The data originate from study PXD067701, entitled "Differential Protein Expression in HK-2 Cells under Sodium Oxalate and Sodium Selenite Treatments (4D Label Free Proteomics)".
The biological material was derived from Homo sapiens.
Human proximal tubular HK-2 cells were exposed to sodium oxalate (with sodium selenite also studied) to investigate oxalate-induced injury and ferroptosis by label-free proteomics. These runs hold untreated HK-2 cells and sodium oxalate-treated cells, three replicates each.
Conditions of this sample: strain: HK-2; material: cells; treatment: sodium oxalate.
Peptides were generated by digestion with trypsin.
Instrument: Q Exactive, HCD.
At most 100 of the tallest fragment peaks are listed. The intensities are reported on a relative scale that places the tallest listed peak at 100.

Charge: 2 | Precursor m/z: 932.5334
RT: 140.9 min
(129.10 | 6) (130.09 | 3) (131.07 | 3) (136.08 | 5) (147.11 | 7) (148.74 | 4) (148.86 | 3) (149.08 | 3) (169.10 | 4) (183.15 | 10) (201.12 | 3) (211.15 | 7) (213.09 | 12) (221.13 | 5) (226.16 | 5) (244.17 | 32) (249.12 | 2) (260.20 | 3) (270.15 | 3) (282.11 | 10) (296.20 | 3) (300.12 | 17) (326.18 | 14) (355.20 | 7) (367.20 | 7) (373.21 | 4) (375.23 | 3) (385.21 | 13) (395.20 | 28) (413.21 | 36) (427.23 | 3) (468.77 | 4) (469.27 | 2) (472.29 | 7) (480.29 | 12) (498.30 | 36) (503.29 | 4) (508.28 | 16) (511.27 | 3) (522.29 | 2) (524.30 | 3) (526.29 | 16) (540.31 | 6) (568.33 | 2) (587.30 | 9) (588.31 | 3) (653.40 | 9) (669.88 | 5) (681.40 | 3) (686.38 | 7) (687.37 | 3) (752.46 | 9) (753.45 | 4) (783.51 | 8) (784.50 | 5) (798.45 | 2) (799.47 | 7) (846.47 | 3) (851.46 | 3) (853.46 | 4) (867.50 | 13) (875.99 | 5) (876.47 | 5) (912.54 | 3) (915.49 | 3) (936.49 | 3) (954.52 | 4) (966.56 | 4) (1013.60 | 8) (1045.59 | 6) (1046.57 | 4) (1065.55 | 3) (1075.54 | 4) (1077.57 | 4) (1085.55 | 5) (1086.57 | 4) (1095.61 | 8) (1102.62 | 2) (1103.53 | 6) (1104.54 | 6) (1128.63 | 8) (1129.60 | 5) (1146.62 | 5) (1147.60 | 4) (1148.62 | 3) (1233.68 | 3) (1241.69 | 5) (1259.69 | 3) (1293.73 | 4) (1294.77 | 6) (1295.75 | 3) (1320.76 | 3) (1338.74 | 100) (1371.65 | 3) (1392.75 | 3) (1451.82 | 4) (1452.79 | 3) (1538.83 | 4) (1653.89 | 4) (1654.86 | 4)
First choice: LPDSLPLDTLLVDVEPK (0.99)
Formula: C85H142N18O28 | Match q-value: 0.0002 | Taxon: Homo sapiens | Specificity: one end was not made by the enzyme | Residues the ladder does not order: P16-K17
Annotated peaks:
| m/z | ion |
|---|---|
| 1338.74 | y12 |
| 498.30 | y9-H2O++ |
| 413.21 | b4 |
| 244.17 | y2 |
| 395.20 | b4-H2O |
| 300.12 | PDS internal |
| 526.29 | b5 |
| 508.28 | b5-H2O |
| 326.18 | b3 |
| 385.21 | a4 |
| 213.09 | PD internal |
| 282.11 | PDS-H2O internal |
| 183.15 | a2 |
| 587.30 | y5 |
| 653.40 | PLDTLL internal |
| 1013.60 | y9 |
| 1128.63 | y10 |
| 355.20 | y3-H2O |
| 472.29 | y4 |
| 686.38 | y6 |
| 211.15 | b2 |
| 799.47 | y7 |
| 540.31 | PLDTL internal |
| 129.10 | y1-H2O |
| 875.99 | y16++ |
| 1241.69 | y11 |
| 226.16 | y2-H2O |
| 669.88 | y12++ |
| 1451.82 | y13 |
| 1653.89 | y15 |
| 373.21 | y3 |
| 912.54 | y8 |
| 851.46 | b8 |
| 1392.75 | b13 |
| 130.09 | y1-NH3 |
| 1320.76 | y12-H2O |